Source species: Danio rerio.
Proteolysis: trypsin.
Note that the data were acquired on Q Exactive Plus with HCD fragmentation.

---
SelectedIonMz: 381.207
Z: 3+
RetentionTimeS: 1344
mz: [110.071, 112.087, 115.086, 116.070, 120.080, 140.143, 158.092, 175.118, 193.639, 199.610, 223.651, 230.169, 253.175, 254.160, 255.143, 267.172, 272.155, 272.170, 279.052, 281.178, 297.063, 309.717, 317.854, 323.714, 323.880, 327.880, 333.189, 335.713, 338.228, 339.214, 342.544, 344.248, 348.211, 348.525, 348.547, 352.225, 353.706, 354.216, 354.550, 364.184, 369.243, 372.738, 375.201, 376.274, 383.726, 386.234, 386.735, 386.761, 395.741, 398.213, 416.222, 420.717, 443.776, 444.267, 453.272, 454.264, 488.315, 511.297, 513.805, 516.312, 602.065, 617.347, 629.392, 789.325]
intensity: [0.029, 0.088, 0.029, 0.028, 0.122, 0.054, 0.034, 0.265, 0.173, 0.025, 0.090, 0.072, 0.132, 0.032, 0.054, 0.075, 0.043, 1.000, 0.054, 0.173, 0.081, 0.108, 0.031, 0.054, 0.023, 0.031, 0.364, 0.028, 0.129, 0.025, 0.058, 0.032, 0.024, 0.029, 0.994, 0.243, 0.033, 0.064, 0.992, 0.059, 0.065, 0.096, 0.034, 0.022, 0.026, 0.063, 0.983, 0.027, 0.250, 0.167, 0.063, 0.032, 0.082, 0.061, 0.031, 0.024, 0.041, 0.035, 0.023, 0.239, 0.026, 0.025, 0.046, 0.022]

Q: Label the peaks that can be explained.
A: 175.118 = y1 +R; 272.170 = y2 +P; 193.639 = b1^2 +[+229.1629]-R; 267.172 = b2^2 +F; 323.714 = b3^2 +L; 352.225 = b4^2 +G; 158.092 = y1-17; 254.160 = y2-18; 255.143 = y2-17; 398.213 = y4-98; 199.610 = y4-98^2; 511.297 = y5-98; 516.312 = b2-17; 629.392 = b3-17; 386.735 = b5-98^2; 348.547 = precursor-98^3; 375.201 = precursor-18^3; 112.087 = R-17 immonium; 120.080 = F immonium; 230.169 = whole tag

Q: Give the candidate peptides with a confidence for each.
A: [+229.1629]-RFLGS[+79.9663]PR
Confidence in the match: 99%